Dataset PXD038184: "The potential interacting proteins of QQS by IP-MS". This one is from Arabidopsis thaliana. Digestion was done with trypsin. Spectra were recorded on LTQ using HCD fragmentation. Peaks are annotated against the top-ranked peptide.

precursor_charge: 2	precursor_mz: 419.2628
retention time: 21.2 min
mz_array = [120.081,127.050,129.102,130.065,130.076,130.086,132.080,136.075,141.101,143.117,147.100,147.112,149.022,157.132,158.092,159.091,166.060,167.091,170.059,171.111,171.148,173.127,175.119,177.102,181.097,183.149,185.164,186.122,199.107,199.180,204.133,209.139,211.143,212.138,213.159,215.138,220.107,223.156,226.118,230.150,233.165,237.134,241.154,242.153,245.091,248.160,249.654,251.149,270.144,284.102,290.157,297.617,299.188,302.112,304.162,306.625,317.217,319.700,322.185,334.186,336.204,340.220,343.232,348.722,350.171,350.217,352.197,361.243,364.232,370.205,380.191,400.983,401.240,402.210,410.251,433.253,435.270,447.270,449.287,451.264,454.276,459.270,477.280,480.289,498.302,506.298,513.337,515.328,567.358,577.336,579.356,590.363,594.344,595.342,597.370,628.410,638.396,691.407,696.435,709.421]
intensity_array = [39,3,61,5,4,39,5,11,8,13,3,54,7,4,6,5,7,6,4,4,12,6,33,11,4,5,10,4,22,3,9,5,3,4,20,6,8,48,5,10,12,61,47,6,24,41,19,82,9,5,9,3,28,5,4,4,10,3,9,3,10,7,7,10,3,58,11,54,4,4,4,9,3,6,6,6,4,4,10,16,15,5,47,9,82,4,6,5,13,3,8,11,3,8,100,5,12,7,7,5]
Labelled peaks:
147.112: y1 +K
248.160: y2 +T
361.243: y3 +I
498.302: y4 +H
249.654: y4^2
597.370: y5 +V
299.188: y5^2
696.435: y6 +V
348.722: y6^2
241.154: b2 +[Formyl]-LV
340.220: b3 +V
477.280: b4 +H
590.363: b5 +I
691.407: b6 +T
129.102: y1-H2O
130.086: y1-NH3
230.150: y2-H2O
343.232: y3-H2O
480.289: y4-H2O
579.356: y5-H2O
459.270: b4-H2O
213.159: a2
449.287: a4
209.139: int VH-CO
215.138: int IT
223.156: int HI-CO
237.134: int VH
251.149: int HI
334.186: int HIT-H2O
336.204: int VVH
350.217: int VHI
352.197: int HIT
451.264: int VHIT
Rank 1: [Formyl]-LVVHITK
Estimated probability: 90%
Elemental formula: C39H68N10O10
Mass error: -1.1 ppm
Matched intensity: 66%
Neutral mass: 836.511 Da
Order not fixed by the main ion series: none